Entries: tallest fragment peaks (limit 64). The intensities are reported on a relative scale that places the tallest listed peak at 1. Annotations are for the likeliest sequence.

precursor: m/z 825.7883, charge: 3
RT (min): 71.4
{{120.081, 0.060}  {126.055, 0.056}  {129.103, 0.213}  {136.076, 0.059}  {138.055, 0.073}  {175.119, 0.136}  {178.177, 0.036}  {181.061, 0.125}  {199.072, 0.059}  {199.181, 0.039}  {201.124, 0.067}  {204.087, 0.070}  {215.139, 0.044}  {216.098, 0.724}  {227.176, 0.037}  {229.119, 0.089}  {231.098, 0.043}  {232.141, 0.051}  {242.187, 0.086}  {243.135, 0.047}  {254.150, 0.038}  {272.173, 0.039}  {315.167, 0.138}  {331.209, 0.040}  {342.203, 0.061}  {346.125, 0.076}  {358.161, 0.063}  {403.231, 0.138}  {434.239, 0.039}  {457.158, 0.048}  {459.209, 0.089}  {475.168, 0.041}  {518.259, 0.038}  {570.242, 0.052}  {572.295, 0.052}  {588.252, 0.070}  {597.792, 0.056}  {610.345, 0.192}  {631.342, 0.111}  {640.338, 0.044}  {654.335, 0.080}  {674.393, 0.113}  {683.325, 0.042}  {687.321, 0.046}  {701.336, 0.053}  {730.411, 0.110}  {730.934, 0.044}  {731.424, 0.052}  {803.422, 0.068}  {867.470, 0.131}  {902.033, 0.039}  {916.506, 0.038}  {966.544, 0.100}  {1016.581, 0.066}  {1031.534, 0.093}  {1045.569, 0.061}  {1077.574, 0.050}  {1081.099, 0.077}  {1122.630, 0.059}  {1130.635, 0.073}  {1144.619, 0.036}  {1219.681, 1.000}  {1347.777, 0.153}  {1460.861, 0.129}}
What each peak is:
| m/z | ion |
|---|---|
| 175.119 | y1+ +R |
| 403.231 | y3+ +ID |
| 518.259 | y4+ +D |
| 631.342 | y5+ +I |
| 730.411 | y6+ +V |
| 867.470 | y7+ +H |
| 434.239 | y7++ |
| 966.544 | y8+ +V |
| 1122.630 | y10+ +GV |
| 1219.681 | y11+ +P |
| 610.345 | y11++ |
| 1347.777 | y12+ +K |
| 674.393 | y12++ |
| 1460.861 | y13+ +L |
| 730.934 | y13++ |
| 1016.581 | y18++ |
| 1081.099 | y19++ +E |
| 1130.635 | y20++ +V |
| 216.098 | b2+ +SQ |
| 315.167 | b3+ +V |
| 199.072 | b2-NH3+ |
| 199.181 | int(LI-CO) |
| 201.124 | int(VE-CO) |
| 227.176 | int(LI) |
| 229.119 | int(VE) |
| 231.098 | int(ET) |
| 242.187 | int(LK) |
| 254.150 | int(PGV) |
| 342.203 | int(DLI) |
| 346.125 | int(TED) |
| 358.161 | int(EDL) |
| 459.209 | int(VETE) |
| 475.168 | int(ETED) |
First choice: SQVETEDLILKPGVVHVIDIDR 0.99
Bond coverage: 14 of 21 | Source protein: Aquaporin-4 (Aqp4, P55088) | Position in protein: 285-306 | Taxon: Mus musculus | Precursor neutral mass: 2474.343 Da

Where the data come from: The sample: organism: Mus musculus; material: brain; treatment: hexosaminidase. Digestion enzyme: trypsin. How were the spectra acquired? On Orbitrap Fusion Lumos, using HCD.